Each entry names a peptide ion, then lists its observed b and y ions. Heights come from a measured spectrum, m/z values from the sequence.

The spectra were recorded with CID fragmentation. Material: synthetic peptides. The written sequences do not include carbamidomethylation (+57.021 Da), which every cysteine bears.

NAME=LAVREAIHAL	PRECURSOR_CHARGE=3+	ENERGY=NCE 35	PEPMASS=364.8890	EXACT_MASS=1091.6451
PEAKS
185.1284  11 <b2>, 203.1390  2 <y2>, 327.1845  2 <y6^2>, 405.2350  3 <y7^2>, 445.7640  6 <b8^2>
453.2820  1 <y4>, 454.7693  100 <y8^2>, 481.2825  6 <b9^2>, 490.2878  54 <y9^2>

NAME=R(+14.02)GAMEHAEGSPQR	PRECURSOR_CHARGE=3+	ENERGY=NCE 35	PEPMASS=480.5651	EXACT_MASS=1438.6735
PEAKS
175.1190  2 <y1>, 200.6188  2 <y3^2>, 244.1348  1 <y4^2>, 299.1826  1 <b3>, 348.6660  100 <b6^2>
372.6854  1 <y7^2>, 384.1845  61 <b7^2>, 400.2303  15 <y3>, 430.2231  6 <b4>, 441.2148  19 <y8^2>
448.7058  44 <b8^2>, 487.2623  4 <y4>, 505.7361  1 <y9^2>, 520.7325  6 <b10^2>, 544.2838  36 <y5>
559.2657  37 <b5>, 633.2882  5 <b12^2>, 635.2856  2 <y12^2>, 673.3264  49 <y6>, 696.3246  9 <b6>
744.3635  32 <y7>, 881.4224  2 <y8>

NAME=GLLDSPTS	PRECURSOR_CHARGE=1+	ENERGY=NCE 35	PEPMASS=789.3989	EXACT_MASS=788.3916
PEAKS
284.1969  3 <b3>, 304.1503  79 <y3>, 391.1823  31 <y4>, 399.2238  5 <b4>, 486.2558  100 <b5>
506.2093  11 <y5>, 583.3086  14 <b6>, 619.2933  31 <y6>, 684.3563  56 <b7>, 732.3774  1 <y7>

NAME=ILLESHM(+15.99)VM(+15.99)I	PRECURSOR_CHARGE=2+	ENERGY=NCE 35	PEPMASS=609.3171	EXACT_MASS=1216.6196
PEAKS
227.1754  9 <b2>, 279.1373  10 <y2>, 340.2595  3 <b3>, 378.2057  2 <y3>, 469.3021  4 <b4>
470.2520  5 <b8^2>, 496.2330  28 <y8^2>, 525.2411  4 <y4>, 543.7698  100 <b9^2>, 552.7750  14 <y9^2>
556.3341  2 <b5>, 662.3000  2 <y5>, 693.3930  2 <b6>, 749.3320  9 <y6>, 840.4284  2 <b7>
878.3746  11 <y7>, 939.4968  20 <b8>, 991.4587  20 <y8>, 1086.5322  4 <b9>, 1104.5427  2 <y9>

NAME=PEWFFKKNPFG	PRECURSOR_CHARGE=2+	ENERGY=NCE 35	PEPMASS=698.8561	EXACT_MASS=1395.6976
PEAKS
227.1026  12 <b2>, 320.1605  12 <y3>, 413.1819  12 <b3>, 492.7687  6 <y8^2>, 539.2795  19 <b8^2>
560.2504  6 <b4>, 562.2984  12 <y5>, 585.8083  50 <y9^2>, 587.8058  6 <b9^2>, 650.3297  19 <y10^2>
661.3400  100 <b10^2>, 690.3933  62 <y6>, 835.4138  6 <b6>, 837.4617  19 <y7>, 963.5087  6 <b7>
984.5302  12 <y8>, 1077.5516  12 <b8>, 1170.6095  12 <y9>

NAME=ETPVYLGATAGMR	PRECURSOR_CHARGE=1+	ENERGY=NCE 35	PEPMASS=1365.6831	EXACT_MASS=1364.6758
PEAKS
434.2180  2 <y4>, 606.3028  2 <y6>, 663.3243  7 <y7>, 776.4083  6 <y8>, 831.4247  4 <b8>
932.4724  3 <b9>, 939.4717  7 <y9>, 1003.5095  2 <b10>, 1038.5400  3 <y10>, 1060.5310  3 <b11>
1135.5929  29 <y11>, 1191.5714  3 <b12>, 1236.6405  100 <y12>

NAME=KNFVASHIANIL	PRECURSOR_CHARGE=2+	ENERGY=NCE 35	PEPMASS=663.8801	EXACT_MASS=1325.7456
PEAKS
243.1452  1 <b2>, 245.1860  2 <y2>, 359.2289  1 <y3>, 384.2242  2 <y7^2>, 390.2136  1 <b3>
430.2660  2 <y4>, 449.2507  2 <b8^2>, 484.7693  4 <b9^2>, 489.2820  4 <b4>, 541.7907  58 <b10^2>
543.3501  5 <y5>, 560.3191  5 <b5>, 598.3328  100 <b11^2>, 599.8326  5 <y11^2>, 647.3511  5 <b6>
680.4090  3 <y6>, 767.4410  7 <y7>, 784.4100  6 <b7>, 838.4781  9 <y8>, 897.4941  12 <b8>
937.5466  3 <y9>, 968.5312  12 <b9>, 1082.5741  4 <b10>, 1084.6150  4 <y10>, 1198.6578  8 <y11>